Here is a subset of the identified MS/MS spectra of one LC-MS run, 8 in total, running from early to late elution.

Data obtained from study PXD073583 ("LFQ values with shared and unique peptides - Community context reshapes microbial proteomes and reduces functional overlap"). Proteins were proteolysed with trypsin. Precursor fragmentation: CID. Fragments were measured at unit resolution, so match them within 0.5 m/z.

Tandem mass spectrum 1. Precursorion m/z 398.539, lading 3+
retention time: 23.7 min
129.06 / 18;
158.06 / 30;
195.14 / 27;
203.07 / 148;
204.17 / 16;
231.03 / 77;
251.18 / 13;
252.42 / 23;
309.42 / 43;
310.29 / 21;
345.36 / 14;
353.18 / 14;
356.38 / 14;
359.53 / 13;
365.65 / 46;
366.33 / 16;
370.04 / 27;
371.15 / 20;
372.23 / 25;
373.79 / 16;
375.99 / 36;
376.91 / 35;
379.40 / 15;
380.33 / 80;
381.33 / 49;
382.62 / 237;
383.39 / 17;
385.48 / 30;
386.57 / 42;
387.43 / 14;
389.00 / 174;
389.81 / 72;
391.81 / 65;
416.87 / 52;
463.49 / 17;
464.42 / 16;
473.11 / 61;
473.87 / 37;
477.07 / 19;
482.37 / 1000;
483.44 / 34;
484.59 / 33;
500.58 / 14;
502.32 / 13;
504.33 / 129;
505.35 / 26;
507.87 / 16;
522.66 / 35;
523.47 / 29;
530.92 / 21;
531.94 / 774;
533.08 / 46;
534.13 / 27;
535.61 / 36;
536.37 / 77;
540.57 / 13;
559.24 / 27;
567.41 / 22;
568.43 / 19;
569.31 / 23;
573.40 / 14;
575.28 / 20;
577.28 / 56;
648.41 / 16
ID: MVMNTLN[Deamidated]NKK [probable]
Chemical formula: C49H88N14O16S2
Neutral mass: 1192.595 Da
Order taken from the database: N4-T5, N8-K10
Fragment ions: 389.00 -> y3, 504.33 -> y4, 416.87 -> y7^2, 482.37 -> y8^2, 531.94 -> y9^2, 231.03 -> b2, 577.28 -> b5, 203.07 -> a2, 505.35 -> y4+i

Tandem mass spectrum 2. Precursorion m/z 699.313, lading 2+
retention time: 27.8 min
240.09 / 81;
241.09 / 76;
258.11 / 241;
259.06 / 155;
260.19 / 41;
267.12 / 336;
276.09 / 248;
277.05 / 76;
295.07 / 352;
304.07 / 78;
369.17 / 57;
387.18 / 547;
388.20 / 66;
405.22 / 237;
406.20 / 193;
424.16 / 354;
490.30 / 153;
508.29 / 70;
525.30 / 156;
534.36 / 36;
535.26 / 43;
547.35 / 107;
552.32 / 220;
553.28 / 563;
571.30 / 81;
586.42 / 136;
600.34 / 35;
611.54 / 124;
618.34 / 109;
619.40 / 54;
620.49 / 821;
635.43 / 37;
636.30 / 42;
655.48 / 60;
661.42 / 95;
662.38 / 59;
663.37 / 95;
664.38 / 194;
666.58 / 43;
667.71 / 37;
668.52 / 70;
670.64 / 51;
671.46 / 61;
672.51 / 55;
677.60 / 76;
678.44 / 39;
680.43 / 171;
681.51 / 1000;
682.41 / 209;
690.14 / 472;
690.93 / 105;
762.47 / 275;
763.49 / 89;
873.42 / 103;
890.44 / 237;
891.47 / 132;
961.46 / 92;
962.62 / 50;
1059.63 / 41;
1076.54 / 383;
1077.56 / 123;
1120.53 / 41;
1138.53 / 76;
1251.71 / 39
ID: GTYN[Deamidated]AQTNGDDLK [confident]
Chemical formula: C57H88N16O25
Neutral mass: 1396.611 Da
Order taken from the database: G1-T2
Fragment ions: 490.30 -> y4, 547.35 -> y5, 661.42 -> y6, 762.47 -> y7, 961.46 -> y9, 1076.54 -> y10, 620.49 -> y11^2, 508.29 -> b5, 636.30 -> b6, 1138.53 -> b11, 1251.71 -> b12, 873.42 -> y8-NH3, 1059.63 -> y10-NH3, 611.54 -> y11-H2O^2, 304.07 -> b3-H2O, 618.34 -> b6-H2O, 1120.53 -> b11-H2O, 890.44 -> y8 or b9-H2O, 690.14 -> p-H2O^2, 763.49 -> y7+i, 962.62 -> y9+i, 1077.56 -> y10+i

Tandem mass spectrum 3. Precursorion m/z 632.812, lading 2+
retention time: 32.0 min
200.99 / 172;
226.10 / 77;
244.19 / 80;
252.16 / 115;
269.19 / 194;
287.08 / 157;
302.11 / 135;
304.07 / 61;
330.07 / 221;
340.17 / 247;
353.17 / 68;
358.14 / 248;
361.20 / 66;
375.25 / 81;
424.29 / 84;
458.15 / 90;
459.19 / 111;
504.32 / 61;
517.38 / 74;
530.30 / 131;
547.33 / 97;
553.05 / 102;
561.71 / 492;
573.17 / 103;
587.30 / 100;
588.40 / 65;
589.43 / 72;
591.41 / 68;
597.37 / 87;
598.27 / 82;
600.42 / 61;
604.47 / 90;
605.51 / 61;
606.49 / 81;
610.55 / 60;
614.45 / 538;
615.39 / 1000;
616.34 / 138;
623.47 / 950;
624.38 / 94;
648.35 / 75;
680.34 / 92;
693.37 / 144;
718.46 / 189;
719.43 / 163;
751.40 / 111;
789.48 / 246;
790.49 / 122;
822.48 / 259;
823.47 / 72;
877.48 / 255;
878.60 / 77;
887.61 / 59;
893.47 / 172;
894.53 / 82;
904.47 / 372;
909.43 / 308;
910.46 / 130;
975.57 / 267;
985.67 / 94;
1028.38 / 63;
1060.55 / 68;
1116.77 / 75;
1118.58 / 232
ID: AAFAN[Deamidated]ANDATAVK [probable]
Chemical formula: C54H85N15O20
Neutral mass: 1263.609 Da
Order taken from the database: D8-V12
Fragment ions: 604.47 -> y6, 718.46 -> y7, 789.48 -> y8, 904.47 -> y9, 975.57 -> y10, 561.71 -> y11^2, 597.37 -> y12^2, 361.20 -> b4, 547.33 -> b6, 1118.58 -> b12, 887.61 -> y9-NH3, 459.19 -> b5-NH3, 530.30 -> b6-NH3, 623.47 -> p-H2O^2, 790.49 -> y8+i

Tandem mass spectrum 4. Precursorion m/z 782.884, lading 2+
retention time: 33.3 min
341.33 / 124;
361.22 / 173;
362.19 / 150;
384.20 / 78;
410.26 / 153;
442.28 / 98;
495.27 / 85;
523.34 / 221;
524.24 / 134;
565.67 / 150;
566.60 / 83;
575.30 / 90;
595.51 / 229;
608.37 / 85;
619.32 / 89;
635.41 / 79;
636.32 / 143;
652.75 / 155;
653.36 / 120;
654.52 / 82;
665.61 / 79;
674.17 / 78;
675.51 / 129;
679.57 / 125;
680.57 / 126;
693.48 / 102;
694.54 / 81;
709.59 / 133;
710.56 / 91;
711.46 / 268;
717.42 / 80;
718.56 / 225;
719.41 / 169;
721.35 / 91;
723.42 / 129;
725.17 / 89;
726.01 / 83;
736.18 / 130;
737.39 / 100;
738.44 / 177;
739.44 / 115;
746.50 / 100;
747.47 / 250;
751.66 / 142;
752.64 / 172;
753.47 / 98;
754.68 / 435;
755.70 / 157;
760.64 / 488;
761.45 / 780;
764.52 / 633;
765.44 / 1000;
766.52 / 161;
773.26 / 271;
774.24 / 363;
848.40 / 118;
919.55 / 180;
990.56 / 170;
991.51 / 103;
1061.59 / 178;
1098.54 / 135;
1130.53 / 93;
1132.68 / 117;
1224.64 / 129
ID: FLDGAAAEDKNATNK [confident]
Chemical formula: C66H105N19O25
Neutral mass: 1563.753 Da
Order taken from the database: L2-D3, G4-A5, E8-D9, K10-K15
Fragment ions: 675.51 -> y6, 919.55 -> y8, 990.56 -> y9, 1061.59 -> y10, 595.51 -> y12^2, 709.59 -> y14^2, 575.30 -> b6, 1132.68 -> y11 or b11, 774.24 -> p-H2O^2, 991.51 -> y9+i

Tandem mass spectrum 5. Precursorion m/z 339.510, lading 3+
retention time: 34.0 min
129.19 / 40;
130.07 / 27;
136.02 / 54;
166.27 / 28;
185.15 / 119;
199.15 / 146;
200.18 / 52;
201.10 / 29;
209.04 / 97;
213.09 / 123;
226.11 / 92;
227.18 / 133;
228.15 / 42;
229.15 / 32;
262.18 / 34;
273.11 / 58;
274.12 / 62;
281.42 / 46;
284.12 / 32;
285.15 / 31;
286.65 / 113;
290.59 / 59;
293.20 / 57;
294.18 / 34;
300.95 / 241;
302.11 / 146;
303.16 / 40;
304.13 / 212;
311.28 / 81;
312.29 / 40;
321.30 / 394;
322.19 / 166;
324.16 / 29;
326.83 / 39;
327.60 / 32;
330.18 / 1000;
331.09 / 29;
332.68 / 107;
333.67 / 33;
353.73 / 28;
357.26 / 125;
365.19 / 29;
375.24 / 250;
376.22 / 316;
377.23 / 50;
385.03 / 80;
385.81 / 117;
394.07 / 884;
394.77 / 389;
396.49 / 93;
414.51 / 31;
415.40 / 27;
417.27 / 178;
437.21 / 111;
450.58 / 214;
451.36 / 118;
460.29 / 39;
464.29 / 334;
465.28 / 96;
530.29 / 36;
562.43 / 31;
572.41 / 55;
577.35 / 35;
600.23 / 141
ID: DQNNKIQ[Deamidated]R [probable]
Chemical formula: C40H69N15O16
Neutral mass: 1015.508 Da
Order taken from the database: D1-K5, Q7-R8
Fragment ions: 304.13 -> y2, 417.27 -> y3, 600.23 -> b5, 300.95 -> b5^2, 357.26 -> b6^2, 226.11 -> b2-H2O, 330.18 -> y5^2 or a3

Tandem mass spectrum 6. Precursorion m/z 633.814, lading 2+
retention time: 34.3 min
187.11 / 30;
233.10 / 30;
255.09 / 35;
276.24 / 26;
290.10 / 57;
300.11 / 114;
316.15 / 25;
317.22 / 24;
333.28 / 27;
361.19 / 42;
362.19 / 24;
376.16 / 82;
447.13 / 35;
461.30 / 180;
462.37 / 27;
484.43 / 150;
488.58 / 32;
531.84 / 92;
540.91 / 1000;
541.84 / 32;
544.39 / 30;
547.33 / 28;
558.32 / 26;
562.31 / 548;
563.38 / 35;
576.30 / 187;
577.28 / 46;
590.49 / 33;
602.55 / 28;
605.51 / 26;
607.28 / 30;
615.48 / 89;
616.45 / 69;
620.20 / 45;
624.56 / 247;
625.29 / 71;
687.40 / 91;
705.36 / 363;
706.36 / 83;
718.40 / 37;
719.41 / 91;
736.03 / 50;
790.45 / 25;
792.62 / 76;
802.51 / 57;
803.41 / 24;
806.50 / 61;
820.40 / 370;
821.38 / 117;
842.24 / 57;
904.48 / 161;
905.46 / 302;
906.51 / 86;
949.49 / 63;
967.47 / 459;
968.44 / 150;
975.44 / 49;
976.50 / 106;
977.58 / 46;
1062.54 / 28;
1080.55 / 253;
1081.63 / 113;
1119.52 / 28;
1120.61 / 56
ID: SVLFDEN[Deamidated]GKEK [confident]
Chemical formula: C55H87N13O21
Neutral mass: 1265.613 Da
Order taken from the database: G8-K9
Fragment ions: 276.24 -> y2, 461.30 -> y4, 576.30 -> y5, 705.36 -> y6, 820.40 -> y7, 967.47 -> y8, 484.43 -> y8^2, 1080.55 -> y9, 540.91 -> y9^2, 590.49 -> y10^2, 187.11 -> b2, 300.11 -> b3, 447.13 -> b4, 562.31 -> b5, 806.50 -> b7, 1120.61 -> b10, 558.32 -> y5-H2O, 687.40 -> y6-H2O, 949.49 -> y8-H2O, 1062.54 -> y9-H2O, 531.84 -> y9-H2O^2, 544.39 -> b5-H2O, 462.37 -> y4+i, 563.38 -> b5+i, 577.28 -> y5+i, 706.36 -> y6+i, 821.38 -> y7+i, 968.44 -> y8+i, 1081.63 -> y9+i

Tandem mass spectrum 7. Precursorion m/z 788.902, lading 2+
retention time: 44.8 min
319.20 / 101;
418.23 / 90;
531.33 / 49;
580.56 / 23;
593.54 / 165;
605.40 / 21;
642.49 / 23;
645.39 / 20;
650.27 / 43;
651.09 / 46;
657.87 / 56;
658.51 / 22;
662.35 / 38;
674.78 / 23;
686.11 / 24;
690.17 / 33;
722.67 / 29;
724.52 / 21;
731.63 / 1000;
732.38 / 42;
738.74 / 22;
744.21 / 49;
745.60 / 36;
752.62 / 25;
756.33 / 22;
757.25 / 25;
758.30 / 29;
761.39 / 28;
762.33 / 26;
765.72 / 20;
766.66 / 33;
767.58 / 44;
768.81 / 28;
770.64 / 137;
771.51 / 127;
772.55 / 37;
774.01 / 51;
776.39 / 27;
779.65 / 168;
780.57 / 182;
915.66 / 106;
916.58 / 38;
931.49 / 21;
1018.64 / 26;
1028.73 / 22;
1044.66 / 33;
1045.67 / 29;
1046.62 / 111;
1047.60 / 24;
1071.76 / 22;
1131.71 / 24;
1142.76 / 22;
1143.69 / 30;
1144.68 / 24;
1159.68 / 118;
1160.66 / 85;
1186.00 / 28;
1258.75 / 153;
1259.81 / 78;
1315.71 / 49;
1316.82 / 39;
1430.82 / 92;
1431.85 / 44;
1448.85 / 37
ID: N[Deamidated]FEGGRPSSIIVGDK [probable]
Chemical formula: C68H109N19O24
Neutral mass: 1575.789 Da
Order taken from the database: N1-E3, P7-I10
Fragment ions: 319.20 -> y3, 418.23 -> y4, 531.33 -> y5, 915.66 -> y9, 1071.76 -> y10, 593.54 -> y12^2, 662.35 -> b6, 1046.62 -> b10, 1159.68 -> b11, 1258.75 -> b12, 1315.71 -> b13, 1430.82 -> b14, 645.39 -> b6-NH3, 1018.64 -> a10, 1131.71 -> a11, 731.63 -> y7 or y14^2, 779.65 -> p-H2O^2, 1047.60 -> b10+i, 1160.66 -> b11+i, 1259.81 -> b12+i, 1316.82 -> b13+i, 1431.85 -> b14+i

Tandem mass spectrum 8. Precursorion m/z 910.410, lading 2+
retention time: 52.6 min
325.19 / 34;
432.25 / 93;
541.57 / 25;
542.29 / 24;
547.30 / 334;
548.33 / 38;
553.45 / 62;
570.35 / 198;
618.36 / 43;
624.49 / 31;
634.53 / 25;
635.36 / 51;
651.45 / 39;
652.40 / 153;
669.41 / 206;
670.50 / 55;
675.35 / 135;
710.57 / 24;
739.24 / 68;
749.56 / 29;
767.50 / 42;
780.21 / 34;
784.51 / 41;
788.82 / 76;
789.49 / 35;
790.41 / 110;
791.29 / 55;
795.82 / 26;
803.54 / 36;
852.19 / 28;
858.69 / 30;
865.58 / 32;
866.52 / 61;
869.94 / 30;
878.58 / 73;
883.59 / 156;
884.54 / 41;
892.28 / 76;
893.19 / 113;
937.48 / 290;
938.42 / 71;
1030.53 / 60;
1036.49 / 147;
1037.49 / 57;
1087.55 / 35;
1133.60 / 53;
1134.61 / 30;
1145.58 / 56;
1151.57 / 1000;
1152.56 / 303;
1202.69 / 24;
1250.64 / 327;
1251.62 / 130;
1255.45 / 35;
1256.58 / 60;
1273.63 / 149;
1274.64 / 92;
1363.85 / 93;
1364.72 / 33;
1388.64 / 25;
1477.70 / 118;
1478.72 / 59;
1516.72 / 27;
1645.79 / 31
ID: DQVNLVDVM[Oxidation]DGAN[Deamidated]GAER [confident]
Chemical formula: C72H118N22O31S
Neutral mass: 1818.805 Da
Order taken from the database: D1-Q2, G14-A15
Fragment ions: 432.25 -> y4, 547.30 -> y5, 618.36 -> y6, 675.35 -> y7, 790.41 -> y8, 937.48 -> y9, 1036.49 -> y10, 1151.57 -> y11, 1250.64 -> y12, 1363.85 -> y13, 1477.70 -> y14, 788.82 -> y15^2, 570.35 -> b5, 669.41 -> b6, 784.51 -> b7, 883.59 -> b8, 1030.53 -> b9, 1145.58 -> b10, 1202.69 -> b11, 1273.63 -> b12, 1388.64 -> b13, 1516.72 -> b15, 1645.79 -> b16, 1133.60 -> y11-H2O, 325.19 -> b3-H2O, 553.45 -> b5-NH3, 651.45 -> b6-H2O, 652.40 -> b6-NH3, 767.50 -> b7-NH3, 865.58 -> b8-H2O, 866.52 -> b8-NH3, 1256.58 -> b12-NH3, 542.29 -> a5, 548.33 -> y5+i, 670.50 -> b6+i, 791.29 -> y8+i, 884.54 -> b8+i, 938.42 -> y9+i, 1037.49 -> y10+i, 1134.61 -> y11-H2O+i, 1152.56 -> y11+i, 1251.62 -> y12+i, 1274.64 -> b12+i, 1364.72 -> y13+i, 1478.72 -> y14+i